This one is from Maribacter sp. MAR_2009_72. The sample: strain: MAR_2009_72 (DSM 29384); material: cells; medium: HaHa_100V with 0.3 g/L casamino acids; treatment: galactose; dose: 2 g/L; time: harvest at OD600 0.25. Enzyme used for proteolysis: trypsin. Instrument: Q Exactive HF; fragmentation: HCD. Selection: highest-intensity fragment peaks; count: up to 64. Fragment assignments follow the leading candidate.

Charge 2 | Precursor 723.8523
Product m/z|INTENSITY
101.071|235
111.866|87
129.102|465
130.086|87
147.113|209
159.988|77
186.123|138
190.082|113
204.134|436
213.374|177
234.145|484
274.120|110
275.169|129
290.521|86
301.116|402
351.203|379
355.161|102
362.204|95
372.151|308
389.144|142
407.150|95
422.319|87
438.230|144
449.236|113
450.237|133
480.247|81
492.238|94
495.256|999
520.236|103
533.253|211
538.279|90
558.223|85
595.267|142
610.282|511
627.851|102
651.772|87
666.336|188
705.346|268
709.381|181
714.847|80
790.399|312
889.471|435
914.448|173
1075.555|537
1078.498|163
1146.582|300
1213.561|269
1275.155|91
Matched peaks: 147.113 (y(1)+ +K) | 234.145 (y(2)+ +S) | 533.253 (y(5)+ +PSD) | 790.399 (y(7)+ +TR) | 889.471 (y(8)+ +V) | 1075.555 (y(9)+ +W) | 538.279 (y(9)++) | 1146.582 (y(10)+ +A) | 666.336 (y(12)++ +GQ) | 301.116 (b(3)+ +DGQ) | 372.151 (b(4)+ +A) | 558.223 (b(5)+ +W) | 914.448 (b(8)+ +VTR) | 1213.561 (b(11)+ +PSD) | 129.102 (y(1)-H2O+) | 130.086 (y(1)-NH3+) | 714.847 (precursor-H2O++) | 101.071 (imm(Q))
Candidate peptides:
- DGQAWVTRPSDSK [secure, 99%]
Monoisotopic mass: 1445.6899 Da; Error: +0.1 ppm; Intensity explained: 47%; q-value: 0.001; Measured neutral mass: 1445.690 Da; Peptide ends: one end was not made by the enzyme